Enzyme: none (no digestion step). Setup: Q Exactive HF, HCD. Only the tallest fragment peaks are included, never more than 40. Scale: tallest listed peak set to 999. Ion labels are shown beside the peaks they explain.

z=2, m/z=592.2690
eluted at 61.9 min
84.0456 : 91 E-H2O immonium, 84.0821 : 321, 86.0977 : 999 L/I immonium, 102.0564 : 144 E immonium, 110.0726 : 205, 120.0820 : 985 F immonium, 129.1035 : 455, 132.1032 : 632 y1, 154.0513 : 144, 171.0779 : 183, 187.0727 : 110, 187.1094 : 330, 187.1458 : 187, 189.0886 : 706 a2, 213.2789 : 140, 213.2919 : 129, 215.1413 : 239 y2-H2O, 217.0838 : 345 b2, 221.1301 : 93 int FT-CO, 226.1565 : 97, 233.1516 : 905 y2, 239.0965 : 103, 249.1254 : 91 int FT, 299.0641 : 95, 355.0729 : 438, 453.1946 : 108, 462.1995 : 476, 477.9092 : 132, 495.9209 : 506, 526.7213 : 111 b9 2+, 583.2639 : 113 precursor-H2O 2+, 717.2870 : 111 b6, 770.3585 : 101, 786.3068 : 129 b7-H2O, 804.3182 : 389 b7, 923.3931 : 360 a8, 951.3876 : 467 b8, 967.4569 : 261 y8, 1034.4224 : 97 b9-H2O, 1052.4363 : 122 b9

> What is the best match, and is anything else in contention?
SEDDRNSFTL - firm